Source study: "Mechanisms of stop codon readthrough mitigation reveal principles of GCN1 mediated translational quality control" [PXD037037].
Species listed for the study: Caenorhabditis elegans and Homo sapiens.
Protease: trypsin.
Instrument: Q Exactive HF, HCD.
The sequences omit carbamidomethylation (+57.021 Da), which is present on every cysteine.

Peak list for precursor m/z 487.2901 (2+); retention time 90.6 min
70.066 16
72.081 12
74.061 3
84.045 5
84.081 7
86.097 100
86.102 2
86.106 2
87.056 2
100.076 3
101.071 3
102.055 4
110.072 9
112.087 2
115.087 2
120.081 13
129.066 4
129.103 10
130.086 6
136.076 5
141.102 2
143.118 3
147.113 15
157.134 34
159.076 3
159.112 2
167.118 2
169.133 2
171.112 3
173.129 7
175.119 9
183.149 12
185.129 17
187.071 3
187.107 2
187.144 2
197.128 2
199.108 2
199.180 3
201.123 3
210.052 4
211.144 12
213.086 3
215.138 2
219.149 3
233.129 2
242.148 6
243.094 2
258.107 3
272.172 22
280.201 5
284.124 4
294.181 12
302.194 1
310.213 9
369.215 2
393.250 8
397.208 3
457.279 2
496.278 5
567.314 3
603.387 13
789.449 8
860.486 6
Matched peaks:
86.097 → L/I immonium
157.134 → a2
185.129 → b2
70.066 → P immonium
147.113 → y1
603.387 → y5
120.081 → F immonium
294.181 → y2
183.149 → int PI-28
211.144 → int PI
72.081 → V immonium
129.103 → y1-18
310.213 → int PIV
393.250 → y3
789.449 → y7
84.081 → K-17 immonium
860.486 → y8
242.148 → b3
130.086 → y1-17
84.045 → E-18 immonium
102.055 → E immonium
284.124 → int GEP
129.066 → int AG
397.208 → int GEPI
187.071 → int GE
101.071 → int AG-28
258.107 → int AGE
159.076 → int GE-28
167.118 → b2-18
457.279 → int PIVF
302.194 → y5^2
Candidate sequences:
1) LAGEPIVFK (99%)
Elemental formula: C47H76N10O12; Precursor mass error: +1.3 ppm; Bond coverage: 7 of 8; From protein: Phospholipid scramblase (SCRM-4, A5HBK5); Protein's organism: Caenorhabditis elegans; Stretches of unproven order: P5-I6